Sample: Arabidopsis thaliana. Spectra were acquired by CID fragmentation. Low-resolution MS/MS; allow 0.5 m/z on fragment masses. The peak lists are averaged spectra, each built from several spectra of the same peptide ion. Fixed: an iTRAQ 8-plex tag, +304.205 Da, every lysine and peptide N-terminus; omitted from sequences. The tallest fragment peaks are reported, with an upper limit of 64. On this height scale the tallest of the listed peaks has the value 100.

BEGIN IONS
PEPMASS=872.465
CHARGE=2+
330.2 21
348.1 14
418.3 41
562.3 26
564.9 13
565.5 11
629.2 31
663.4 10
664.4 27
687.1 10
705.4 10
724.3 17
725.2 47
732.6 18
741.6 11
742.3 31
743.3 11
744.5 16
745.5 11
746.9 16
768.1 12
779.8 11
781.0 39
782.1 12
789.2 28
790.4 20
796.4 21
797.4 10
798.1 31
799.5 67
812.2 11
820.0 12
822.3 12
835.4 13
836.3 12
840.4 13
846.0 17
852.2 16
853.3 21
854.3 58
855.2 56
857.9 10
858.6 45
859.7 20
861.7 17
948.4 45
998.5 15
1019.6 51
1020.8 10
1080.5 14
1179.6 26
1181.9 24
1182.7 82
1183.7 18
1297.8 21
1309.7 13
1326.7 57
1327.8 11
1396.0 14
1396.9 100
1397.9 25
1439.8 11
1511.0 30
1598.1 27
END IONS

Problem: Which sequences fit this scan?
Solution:
1. LFVGNLAYDVNSQ (firm)

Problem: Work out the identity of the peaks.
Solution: 348.1: y3; 562.3: y5; 725.2: y6; 796.4: y7; 1080.5: y10; 1179.6: y11; 1326.7: y12; 418.3: b1; 565.5: b2; 664.4: b3; 835.4: b5; 948.4: b6; 1019.6: b7; 1182.7: b8; 1297.8: b9; 1396.9: b10; 1511.0: b11; 1598.1: b12; 330.2: y3-H2O; 1309.7: y12-NH3; 797.4: y7 M+1; 1020.8: b7 M+1; 1183.7: b8 M+1; 1327.8: y12 M+1; 1397.9: b10 M+1

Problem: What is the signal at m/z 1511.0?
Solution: m/z: 1511.0 | Ion: b11 | Description: the first 11 residues (LFVGNLAYDVN), charge 1+

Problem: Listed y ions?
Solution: y3, y5, y6, y7, y10, y11 and y12.